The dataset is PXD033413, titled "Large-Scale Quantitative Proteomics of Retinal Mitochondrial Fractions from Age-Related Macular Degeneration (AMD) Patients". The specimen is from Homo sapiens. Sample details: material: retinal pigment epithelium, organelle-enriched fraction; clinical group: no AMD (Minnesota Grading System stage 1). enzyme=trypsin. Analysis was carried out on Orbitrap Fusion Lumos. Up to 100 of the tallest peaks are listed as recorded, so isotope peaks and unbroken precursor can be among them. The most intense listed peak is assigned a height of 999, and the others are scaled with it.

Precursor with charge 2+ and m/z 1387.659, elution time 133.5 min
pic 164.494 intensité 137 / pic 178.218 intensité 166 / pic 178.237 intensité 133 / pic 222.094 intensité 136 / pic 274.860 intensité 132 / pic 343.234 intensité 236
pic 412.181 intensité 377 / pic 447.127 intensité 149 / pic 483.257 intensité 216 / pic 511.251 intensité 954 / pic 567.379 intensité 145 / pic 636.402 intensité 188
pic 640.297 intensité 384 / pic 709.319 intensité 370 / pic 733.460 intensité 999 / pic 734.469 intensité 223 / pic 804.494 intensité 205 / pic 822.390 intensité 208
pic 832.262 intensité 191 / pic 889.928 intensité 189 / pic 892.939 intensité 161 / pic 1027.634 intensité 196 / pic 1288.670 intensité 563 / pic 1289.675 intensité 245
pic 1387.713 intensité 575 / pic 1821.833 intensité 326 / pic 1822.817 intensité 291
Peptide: (pyro)-QSVNVESILGNSC(cam)DPEEEAPPPVPVK
Estimated confidence: very likely
Runners-up: none
Modified residues: cyclisation to pyroglutamate on the N-terminus and carbamidomethylation on C13
Calculated mass: 2773.3116 Da
Bond coverage: 9 of 25
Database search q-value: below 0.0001
Measured neutral mass: 2773.303 Da
Order not fixed by the main ion series: Q1-N4, S7-L9, G10-D14, P15-E18, P21-V23, P24-K26
Fragment matches: y3 = 343.23, b4 = 412.18, a5 = 483.26, b5 = 511.25, y6 = 636.40, b6 = 640.30, b7-H2O = 709.32, y7 = 733.46, y7 iso1 = 734.47, y8 = 804.49, b8-H2O = 822.39, y12 = 1288.67, y12 iso1 = 1289.68, y17 = 1821.83